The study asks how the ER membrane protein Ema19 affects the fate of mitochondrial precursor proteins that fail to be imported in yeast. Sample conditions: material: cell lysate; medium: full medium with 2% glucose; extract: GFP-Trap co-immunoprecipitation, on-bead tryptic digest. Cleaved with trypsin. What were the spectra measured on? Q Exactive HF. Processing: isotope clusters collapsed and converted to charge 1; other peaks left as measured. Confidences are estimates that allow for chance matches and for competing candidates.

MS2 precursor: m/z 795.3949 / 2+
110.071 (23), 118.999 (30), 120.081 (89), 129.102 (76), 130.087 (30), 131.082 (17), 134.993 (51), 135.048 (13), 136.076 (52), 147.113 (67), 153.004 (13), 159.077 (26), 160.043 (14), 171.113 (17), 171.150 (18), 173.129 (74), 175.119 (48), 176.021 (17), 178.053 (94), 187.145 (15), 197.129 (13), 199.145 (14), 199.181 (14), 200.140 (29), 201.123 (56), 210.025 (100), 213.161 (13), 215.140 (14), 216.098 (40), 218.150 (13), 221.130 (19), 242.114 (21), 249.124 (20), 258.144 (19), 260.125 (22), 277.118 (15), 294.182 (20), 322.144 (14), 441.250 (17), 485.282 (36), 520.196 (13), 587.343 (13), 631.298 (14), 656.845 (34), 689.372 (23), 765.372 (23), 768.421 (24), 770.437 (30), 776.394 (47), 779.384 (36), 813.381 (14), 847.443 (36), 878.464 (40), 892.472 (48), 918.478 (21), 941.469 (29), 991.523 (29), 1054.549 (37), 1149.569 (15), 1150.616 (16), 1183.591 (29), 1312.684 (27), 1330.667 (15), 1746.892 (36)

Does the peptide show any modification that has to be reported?
No, none.

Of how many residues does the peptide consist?
The peptide is 13 residues long.

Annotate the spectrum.
m/z 147.113: y1 +K
m/z 294.182: y2 +F
m/z 441.250: y3 +F
m/z 813.381: y6 +NEE
m/z 941.469: y7 +K
m/z 1054.549: y8 +L
m/z 1183.591: y9 +E
m/z 1330.667: y10 +F
m/z 159.077: b2 +SA
m/z 260.125: b3 +T
m/z 129.102: y1-H2O
m/z 130.087: y1-NH3
m/z 656.845: y10-H2O(2+)
m/z 242.114: b3-H2O
m/z 631.298: b6-H2O
m/z 131.082: a2
m/z 120.081: imm. F

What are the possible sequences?
SATFELKNEEFFK
Posterior probability: 99%
Next best: none found

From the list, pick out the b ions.
b2 and b3.

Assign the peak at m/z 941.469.
Ion y7 is the peak at m/z 941.469: the last 7 residues (KNEEFFK), charge 1+.

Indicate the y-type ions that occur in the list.
y1, y2, y3, y6, y7, y8, y9 and y10.